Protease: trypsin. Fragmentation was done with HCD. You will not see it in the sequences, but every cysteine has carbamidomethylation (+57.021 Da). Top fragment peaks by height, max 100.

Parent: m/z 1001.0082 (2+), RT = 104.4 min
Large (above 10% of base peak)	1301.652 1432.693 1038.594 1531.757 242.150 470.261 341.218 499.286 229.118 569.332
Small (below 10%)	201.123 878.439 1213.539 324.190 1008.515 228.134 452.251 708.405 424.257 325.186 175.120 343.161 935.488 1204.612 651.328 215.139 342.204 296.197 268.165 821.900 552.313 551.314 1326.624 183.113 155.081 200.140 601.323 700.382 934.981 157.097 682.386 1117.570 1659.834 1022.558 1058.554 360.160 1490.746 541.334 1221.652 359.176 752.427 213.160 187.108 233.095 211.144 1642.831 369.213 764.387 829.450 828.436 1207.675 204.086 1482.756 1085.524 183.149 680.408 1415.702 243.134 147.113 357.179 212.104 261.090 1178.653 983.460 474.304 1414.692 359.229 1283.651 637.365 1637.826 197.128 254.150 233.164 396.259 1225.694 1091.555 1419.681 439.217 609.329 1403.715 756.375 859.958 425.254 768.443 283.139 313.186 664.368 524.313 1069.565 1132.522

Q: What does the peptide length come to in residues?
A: 17 residues long.

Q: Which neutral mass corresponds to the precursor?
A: Result 2000.002 Da; calc: (m/z − 1.00728) × 2.

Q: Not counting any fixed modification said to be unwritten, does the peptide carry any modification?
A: No, there is none to report.

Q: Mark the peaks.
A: 1301.652 [y11+], 1432.693 [y12+], 1531.757 [y13+], 242.150 [int(LQ)], 470.261 [b4+], 341.218 [int(VLQ)], 229.118 [b2+], 569.332 [b5+], 201.123 [a2+], 878.439 [y15-NH3++], 324.190 [b3-H2O+], 228.134 [int(QV)], 452.251 [b4-H2O+], 175.120 [y1+], 1204.612 [y10+], 651.328 [y11++], 342.204 [b3+], 821.900 [y14-NH3++], 552.313 [b5-NH3+], 551.314 [b5-H2O+], 200.140 [int(QV-CO)], 700.382 [b6+], 1117.570 [y9+], 1659.834 [y14+], 541.334 [a5+], 359.176 [int(QVM)], 213.160 [int(VL)], 1415.702 [y12-H2O+ isotope], 474.304 [y4+], 1414.692 [y12-H2O+], 1283.651 [y11-H2O+], 768.443 [y6+]

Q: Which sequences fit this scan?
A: EVLQVMPSDSFFFSIVR
Estimated confidence: 99%

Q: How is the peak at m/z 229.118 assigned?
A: m/z 229.118 is due to b2+, that is, the first 2 residues (EV), charge 1+.

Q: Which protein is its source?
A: Galactose-3-O-sulfotransferase 4 (GAL3ST4, Q96RP7), residues 143 to 159.

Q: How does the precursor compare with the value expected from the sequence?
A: -2.9 ppm, based on a calculated m/z of 1001.0111.